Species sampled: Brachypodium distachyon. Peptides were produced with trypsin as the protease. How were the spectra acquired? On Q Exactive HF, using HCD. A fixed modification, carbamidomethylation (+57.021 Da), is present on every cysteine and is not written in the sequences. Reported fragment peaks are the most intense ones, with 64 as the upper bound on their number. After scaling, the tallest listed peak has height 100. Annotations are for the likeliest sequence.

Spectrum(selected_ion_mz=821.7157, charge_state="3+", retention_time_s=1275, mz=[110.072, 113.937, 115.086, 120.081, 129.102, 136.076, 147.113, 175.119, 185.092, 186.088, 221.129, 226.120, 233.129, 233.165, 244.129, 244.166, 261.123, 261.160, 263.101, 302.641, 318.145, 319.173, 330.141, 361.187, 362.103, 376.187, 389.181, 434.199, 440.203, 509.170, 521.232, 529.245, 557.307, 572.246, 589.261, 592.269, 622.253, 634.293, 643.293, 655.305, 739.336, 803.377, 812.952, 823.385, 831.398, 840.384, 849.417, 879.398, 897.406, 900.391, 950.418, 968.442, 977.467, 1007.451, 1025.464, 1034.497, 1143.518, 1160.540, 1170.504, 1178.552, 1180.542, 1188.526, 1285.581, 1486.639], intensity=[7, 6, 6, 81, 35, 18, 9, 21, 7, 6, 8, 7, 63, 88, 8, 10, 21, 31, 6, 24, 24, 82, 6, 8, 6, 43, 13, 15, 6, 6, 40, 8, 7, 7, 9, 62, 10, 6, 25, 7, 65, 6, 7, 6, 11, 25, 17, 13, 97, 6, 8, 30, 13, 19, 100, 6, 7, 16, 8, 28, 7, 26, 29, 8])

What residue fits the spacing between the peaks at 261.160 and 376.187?
The match is aspartate (D): gap 115.027, residue mass 115.027.

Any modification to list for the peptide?
No reportable modification.

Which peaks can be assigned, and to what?
175.12 [y1]; 319.17 [y3]; 434.20 [y4]; 521.23 [y5]; 592.27 [y6]; 739.34 [y7]; 840.38 [y8]; 897.41 [y9]; 968.44 [y10]; 1025.46 [y11]; 1188.53 [y12]; 1285.58 [y13]; 643.29 [y13 2+]; 261.16 [b2]; 376.19 [b3]; 622.25 [b5]; 849.42 [b7]; 977.47 [b8]; 1034.50 [b9]; 1178.55 [b11]; 879.40 [y9-H2O]; 440.20 [y9-H2O 2+]; 1007.45 [y11-H2O]; 634.29 [y13-H2O 2+]; 831.40 [b7-H2O]; 1160.54 [b11-H2O]; 803.38 [b16-H2O 2+]; 233.17 [a2]; 185.09 [internal SP]; 186.09 [internal QG]; 233.13 [internal PY-CO]; 244.13 [internal DK]; 261.12 [internal PY]; 263.10 [internal FD]; 318.15 [internal PYG]; 330.14 [internal QGGS]; 362.10 [internal DMD]; 389.18 [internal PYGA]; 509.17 [internal FDMD]; 120.08 [imm. F]; 136.08 [imm. Y]

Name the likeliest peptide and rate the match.
LFDMDKVQGGSPYGAGTFASDGSR
Assignment confidence: very strong, 99%

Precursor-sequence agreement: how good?
Error in ppm: +3.3 (calculated m/z 821.7130).

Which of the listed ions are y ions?
y1, y3, y4, y5, y6, y7, y8, y9, y10, y11, y12 and y13.

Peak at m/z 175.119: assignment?
The peak at m/z 175.119 belongs to y1, i.e. the last residue (R), charge 1+.

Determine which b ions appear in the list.
b2, b3, b5, b7, b8, b9 and b11.